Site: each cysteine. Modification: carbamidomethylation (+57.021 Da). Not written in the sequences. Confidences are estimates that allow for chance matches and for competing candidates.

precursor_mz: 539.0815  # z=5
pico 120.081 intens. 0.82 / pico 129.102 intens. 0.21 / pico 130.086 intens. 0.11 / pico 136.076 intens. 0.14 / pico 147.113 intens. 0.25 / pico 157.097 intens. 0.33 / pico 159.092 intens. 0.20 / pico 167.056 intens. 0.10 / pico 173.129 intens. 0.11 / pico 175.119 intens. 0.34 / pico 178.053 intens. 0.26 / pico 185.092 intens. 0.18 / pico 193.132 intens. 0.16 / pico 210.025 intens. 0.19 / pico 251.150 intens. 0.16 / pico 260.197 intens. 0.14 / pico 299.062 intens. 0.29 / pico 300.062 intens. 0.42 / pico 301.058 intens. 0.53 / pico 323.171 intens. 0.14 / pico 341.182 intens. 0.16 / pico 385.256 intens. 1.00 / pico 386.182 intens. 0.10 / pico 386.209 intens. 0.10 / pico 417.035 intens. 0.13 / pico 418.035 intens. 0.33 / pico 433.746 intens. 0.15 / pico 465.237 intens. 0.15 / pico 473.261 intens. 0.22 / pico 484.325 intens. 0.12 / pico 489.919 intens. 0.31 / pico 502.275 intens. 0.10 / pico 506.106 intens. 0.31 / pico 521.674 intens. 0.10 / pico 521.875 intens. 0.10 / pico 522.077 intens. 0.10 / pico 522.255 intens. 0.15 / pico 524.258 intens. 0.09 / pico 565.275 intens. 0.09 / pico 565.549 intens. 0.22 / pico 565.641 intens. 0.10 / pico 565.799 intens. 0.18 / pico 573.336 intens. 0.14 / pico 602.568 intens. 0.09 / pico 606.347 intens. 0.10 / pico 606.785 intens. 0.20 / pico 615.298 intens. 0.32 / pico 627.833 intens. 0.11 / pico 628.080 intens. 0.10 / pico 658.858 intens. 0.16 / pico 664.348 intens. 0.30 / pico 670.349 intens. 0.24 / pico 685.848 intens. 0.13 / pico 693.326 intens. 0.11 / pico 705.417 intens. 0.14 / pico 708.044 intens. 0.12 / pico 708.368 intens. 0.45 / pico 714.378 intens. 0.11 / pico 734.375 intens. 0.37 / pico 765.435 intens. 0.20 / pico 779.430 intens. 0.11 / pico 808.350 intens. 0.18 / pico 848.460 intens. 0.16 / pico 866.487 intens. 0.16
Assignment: SPTFHLGDAAHLQAEIHTGSHVPLR, almost certain, 99%
Precursor error: +1.3 ppm
Matched intensity: 36%
Backbone bonds with an ion: 13 of 24
Peak labels: y1 at 175.119, y3 at 385.256, y3++ at 193.132, y4 at 484.325, y7 at 765.435, y8 at 866.487, y8++ at 433.746, y9++ at 502.275, y12++ at 658.858, y14++ at 779.430, y15+++ at 565.641, y19+++ at 670.349, y20+++ at 708.044, y24^5 at 521.674, b2 at 185.092, y13-NH3++ at 714.378, a2 at 157.097, internal TFH at 386.182, imm F at 120.081, y24^5 M+1 at 521.875, y24^5 M+2 at 522.077

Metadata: The material is from Homo sapiens. The sample: material: oocyte (single cell); time: metaphase II; treatment: in vivo maturation. The digestion used trypsin. Setup: Q Exactive HF, HCD.